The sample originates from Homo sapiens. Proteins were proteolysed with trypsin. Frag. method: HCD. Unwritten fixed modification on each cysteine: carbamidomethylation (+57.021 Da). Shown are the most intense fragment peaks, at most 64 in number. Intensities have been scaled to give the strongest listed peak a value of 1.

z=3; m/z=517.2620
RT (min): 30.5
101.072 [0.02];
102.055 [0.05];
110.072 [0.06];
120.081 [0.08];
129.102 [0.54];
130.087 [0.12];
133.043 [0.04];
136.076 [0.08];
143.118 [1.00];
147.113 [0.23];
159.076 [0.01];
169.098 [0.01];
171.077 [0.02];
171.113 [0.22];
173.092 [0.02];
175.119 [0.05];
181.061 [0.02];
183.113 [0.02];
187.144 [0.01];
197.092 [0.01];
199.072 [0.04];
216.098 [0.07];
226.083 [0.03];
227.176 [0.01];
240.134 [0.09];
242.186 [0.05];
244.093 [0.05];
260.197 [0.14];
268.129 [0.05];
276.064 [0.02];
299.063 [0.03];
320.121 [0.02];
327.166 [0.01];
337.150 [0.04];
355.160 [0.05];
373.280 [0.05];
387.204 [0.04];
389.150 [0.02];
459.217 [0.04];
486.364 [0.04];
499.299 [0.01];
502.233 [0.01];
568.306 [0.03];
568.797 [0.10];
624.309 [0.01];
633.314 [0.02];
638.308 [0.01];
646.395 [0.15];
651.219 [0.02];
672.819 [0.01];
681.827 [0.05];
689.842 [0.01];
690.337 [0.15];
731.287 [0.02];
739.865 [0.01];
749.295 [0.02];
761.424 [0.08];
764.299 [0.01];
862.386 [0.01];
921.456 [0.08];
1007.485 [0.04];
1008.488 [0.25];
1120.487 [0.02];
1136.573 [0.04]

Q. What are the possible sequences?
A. AVNEKSCN(+0.98)CLLLK
How sure: very strong, 99%

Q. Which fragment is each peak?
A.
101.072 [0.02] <?>;
102.055 [0.05] <immonium E>;
110.072 [0.06] <?>;
120.081 [0.08] <?>;
129.102 [0.54] <y1-H2O>;
130.087 [0.12] <y1-NH3>;
133.043 [0.04] <immonium C(cam)>;
136.076 [0.08] <?>;
143.118 [1.00] <a2>;
147.113 [0.23] <y1>;
159.076 [0.01] <?>;
169.098 [0.01] <?>;
171.077 [0.02] <?>;
171.113 [0.22] <b2>;
173.092 [0.02] <?>;
175.119 [0.05] <?>;
181.061 [0.02] <?>;
183.113 [0.02] <?>;
187.144 [0.01] <y3²⁺>;
197.092 [0.01] <?>;
199.072 [0.04] <?>;
216.098 [0.07] <NE-CO internal>;
226.083 [0.03] <NE-H2O internal>;
227.176 [0.01] <LL internal>;
240.134 [0.09] <?>;
242.186 [0.05] <y2-H2O>;
244.093 [0.05] <NE internal>;
260.197 [0.14] <y2>;
268.129 [0.05] <b3-NH3>;
276.064 [0.02] <CN(+0.98) internal>;
299.063 [0.03] <?>;
320.121 [0.02] <?>;
327.166 [0.01] <?>;
337.150 [0.04] <?>;
355.160 [0.05] <?>;
373.280 [0.05] <y3>;
387.204 [0.04] <CLL internal>;
389.150 [0.02] <N(+0.98)CL internal>;
459.217 [0.04] <NEKS internal>;
486.364 [0.04] <y4>;
499.299 [0.01] <?>;
502.233 [0.01] <N(+0.98)CLL internal>;
568.306 [0.03] <?>;
568.797 [0.10] <y9²⁺>;
624.309 [0.01] <y10-H2O²⁺>;
633.314 [0.02] <y10²⁺>;
638.308 [0.01] <?>;
646.395 [0.15] <y5>;
651.219 [0.02] <?>;
672.819 [0.01] <?>;
681.827 [0.05] <y11-NH3²⁺>;
689.842 [0.01] <?>;
690.337 [0.15] <y11²⁺>;
731.287 [0.02] <?>;
739.865 [0.01] <y12²⁺>;
749.295 [0.02] <?>;
761.424 [0.08] <y6>;
764.299 [0.01] <?>;
862.386 [0.01] <?>;
921.456 [0.08] <y7>;
1007.485 [0.04] <?>;
1008.488 [0.25] <y8>;
1120.487 [0.02] <?>;
1136.573 [0.04] <y9>

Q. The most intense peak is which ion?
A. The peak at m/z 143.118 belongs to a2, i.e. the first 2 residues (AV), charge 1+, minus CO.

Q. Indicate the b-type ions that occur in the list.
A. b2.

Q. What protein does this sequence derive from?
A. Alpha-enolase (ENO1, P06733), residues 331 to 343.